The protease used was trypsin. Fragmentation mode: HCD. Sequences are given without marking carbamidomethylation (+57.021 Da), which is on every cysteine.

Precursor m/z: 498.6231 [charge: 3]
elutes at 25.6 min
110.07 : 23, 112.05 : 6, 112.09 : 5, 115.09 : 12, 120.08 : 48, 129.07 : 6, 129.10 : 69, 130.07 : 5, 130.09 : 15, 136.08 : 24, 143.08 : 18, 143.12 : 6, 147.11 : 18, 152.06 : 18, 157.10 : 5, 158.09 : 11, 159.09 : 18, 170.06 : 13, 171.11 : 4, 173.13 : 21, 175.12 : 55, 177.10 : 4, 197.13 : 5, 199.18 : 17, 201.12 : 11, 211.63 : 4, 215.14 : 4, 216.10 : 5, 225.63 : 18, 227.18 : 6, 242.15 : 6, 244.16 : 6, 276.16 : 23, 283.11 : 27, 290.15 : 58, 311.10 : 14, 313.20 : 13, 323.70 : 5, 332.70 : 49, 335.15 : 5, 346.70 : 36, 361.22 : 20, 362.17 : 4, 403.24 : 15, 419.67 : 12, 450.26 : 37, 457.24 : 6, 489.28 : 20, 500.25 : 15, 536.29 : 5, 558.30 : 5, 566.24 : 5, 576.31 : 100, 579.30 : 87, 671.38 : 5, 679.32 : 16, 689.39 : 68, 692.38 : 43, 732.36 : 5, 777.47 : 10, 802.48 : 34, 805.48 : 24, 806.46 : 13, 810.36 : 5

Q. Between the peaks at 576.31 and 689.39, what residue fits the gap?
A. Delta = 113.08; match: leucine or isoleucine (L/I) (residue mass 113.08).

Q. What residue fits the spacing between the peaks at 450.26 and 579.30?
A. With a residue mass of 129.04, glutamate (E) matches the gap of 129.04.

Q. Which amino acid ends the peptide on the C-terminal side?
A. The residue is arginine (R).

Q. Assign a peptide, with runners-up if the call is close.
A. [Carbamyl]-LRHEILLSQSVR
Confidence in the match: near certain
Other candidates: none found

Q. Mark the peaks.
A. y5 576.31, b4 579.30, a1 129.10, y6 689.39, b4²⁺ 290.15, y1 175.12, b5 692.38, b3 450.26, b5²⁺ 346.70, y7 802.48, immonium H 110.07, int LS-CO 173.13, y4 489.28, y3 361.22, b3²⁺ 225.63, int IL-CO 199.18, b6²⁺ 403.24, b2 313.20, int LS 201.12, y1-NH3 158.09, int IL 227.18, immonium R-NH3 112.09, int SQ 216.10, y5-H2O 558.30, b1 157.10, y6-H2O 671.38, int RHEI 536.29

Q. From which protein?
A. Delta-1-pyrroline-5-carboxylate synthase (ALDH18A1, P54886), residues 127 to 138.

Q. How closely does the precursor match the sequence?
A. theoretical_mz=498.6231; error=0.0 ppm.